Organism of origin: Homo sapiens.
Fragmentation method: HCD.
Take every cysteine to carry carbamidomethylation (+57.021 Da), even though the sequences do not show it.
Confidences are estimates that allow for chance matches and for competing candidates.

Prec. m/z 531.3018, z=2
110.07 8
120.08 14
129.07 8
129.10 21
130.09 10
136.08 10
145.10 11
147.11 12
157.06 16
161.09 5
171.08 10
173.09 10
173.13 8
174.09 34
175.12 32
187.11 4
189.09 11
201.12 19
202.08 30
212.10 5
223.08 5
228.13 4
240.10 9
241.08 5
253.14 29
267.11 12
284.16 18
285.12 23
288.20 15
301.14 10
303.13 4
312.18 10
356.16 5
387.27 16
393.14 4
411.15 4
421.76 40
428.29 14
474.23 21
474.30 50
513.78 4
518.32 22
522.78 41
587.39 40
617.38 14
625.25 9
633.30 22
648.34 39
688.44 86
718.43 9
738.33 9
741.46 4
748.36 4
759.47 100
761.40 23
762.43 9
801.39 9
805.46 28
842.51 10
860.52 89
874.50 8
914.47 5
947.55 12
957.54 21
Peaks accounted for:
175.12,y1
288.20,y2
387.27,y3
474.30,y4
587.39,y5
688.44,y6
759.47,y7
860.52,y8
947.55,y9
202.08,b2
303.13,b3
741.46,y7-H2O
842.51,y8-H2O
421.76,y8-H2O(2+)
285.12,b3-H2O
356.16,b4-H2O
174.09,a2
145.10,int(TA-CO)
161.09,int(ST-CO)
171.08,int(ST-H2O)
173.09,int(TA)
173.13,int(LS-CO)
187.11,int(SV)
189.09,int(ST)
201.12,int(LS)
Rank 1: NSTATLSVIR
Certainty: confident
Modified residues: none | Elemental formula: C44H80N14O16 | Error: +1.3 ppm | Explained intensity: 56% | Bonds covered: 9 of 9 | Protein: Vacuolar protein sorting-associated protein 11 homolog (VPS11, Q9H270)